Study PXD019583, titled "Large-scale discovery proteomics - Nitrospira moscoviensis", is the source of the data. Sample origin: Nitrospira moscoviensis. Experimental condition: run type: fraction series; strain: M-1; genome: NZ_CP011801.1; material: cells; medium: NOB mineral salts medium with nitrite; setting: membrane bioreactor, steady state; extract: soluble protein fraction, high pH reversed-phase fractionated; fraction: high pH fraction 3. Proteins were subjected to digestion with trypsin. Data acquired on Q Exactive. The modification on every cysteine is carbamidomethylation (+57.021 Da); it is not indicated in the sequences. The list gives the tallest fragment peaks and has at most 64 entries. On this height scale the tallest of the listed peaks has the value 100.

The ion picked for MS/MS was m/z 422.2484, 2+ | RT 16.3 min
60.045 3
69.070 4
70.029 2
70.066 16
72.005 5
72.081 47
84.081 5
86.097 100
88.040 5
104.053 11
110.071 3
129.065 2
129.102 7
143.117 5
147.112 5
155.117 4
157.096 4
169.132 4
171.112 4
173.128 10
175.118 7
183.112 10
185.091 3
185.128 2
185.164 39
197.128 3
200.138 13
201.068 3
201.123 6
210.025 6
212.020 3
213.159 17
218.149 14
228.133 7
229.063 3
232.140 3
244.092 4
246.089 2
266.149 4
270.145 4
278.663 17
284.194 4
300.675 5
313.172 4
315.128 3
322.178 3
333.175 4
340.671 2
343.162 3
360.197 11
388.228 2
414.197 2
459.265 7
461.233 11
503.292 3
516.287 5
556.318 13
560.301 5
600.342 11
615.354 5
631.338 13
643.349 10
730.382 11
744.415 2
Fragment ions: 147.112 y1, 218.149 y2, 333.175 y3, 461.233 y5, 560.301 y6, 631.338 y7, 744.415 y8, 213.159 b2, 284.194 b3, 129.102 y1-H2O, 200.138 y2-H2O, 201.123 y2-NH3, 185.164 a2, 129.065 internal GA, 143.117 internal AV-CO, 157.096 internal VG, 171.112 internal AV, 185.128 internal LA, 228.133 internal AVG, 244.092 internal GAD, 315.128 internal GADA, 343.162 internal VGAD, 72.081 immonium V, 84.081 immonium K-NH3, 86.097 immonium L/I, 88.040 immonium D
Best candidate: VLAVGADAK, probability 99%
Chemical formula: C37H66N10O12
Mass error: -4.6 ppm
Intensity explained: 59%
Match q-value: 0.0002
Probable co-eluting peptide: ISSPVQGR, 2+, precursor 422.24. Ions: 175.118 y1, 232.140 y2, 360.197 y3, 459.265 y4, 556.318 y5, 643.349 y6, 730.382 y7